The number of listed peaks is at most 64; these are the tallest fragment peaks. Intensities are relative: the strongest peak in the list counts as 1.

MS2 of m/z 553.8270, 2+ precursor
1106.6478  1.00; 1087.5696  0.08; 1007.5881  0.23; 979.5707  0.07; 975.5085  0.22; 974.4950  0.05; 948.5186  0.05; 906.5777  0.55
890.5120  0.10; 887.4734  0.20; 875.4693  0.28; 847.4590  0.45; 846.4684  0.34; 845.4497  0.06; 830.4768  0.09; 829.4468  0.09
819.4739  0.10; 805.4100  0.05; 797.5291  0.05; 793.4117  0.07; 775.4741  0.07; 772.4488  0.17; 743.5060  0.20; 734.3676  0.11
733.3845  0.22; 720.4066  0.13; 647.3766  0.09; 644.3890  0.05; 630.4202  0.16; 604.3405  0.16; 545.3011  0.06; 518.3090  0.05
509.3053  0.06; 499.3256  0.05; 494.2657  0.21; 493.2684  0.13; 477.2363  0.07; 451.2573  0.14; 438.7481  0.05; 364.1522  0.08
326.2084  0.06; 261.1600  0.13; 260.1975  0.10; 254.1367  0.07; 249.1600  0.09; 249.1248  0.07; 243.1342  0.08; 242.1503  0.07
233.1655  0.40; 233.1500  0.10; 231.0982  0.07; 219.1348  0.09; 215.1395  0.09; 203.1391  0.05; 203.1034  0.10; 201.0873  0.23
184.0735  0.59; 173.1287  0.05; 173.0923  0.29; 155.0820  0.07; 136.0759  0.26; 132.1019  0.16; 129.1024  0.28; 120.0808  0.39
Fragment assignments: 132.1019 -> y1 +L, 260.1975 -> y2 +K, 630.4202 -> y5 +EKL, 743.5060 -> y6 +L, 518.3090 -> y8++ +EY, 201.0873 -> b2 +AE, 364.1522 -> b3 +Y, 477.2363 -> b4 +L, 734.3676 -> b6 +EK, 847.4590 -> b7 +L, 509.3053 -> y8-H2O++, 829.4468 -> b7-H2O, 173.0923 -> a2, 1106.6478 -> prec, 499.3256 -> int(EKLK), 136.0759 -> imm(Y)
Peptide call: AEYLEKLKL
Match confidence: very strong
Mods: none | Mass error: +1.0 ppm | Share of listed intensity explained: 33% | Cleavages seen: 7 of 8 | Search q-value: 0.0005 | Measured neutral mass: 1105.639 Da | Order not shown by the fragments: E5-K6

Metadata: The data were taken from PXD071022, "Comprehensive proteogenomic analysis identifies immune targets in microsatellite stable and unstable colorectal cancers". Taxon: Homo sapiens. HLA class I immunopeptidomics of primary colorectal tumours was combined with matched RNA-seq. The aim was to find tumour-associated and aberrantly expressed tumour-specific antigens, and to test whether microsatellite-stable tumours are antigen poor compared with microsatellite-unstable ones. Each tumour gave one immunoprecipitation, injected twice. Recorded for this sample: material: primary tumor tissue (colon); clinical group: colorectal adenocarcinoma; extract: HLA class I peptides (W6/32 immunoprecipitation). Peptides analyzed as is, no protease digest. The instrument used was Orbitrap Ascend.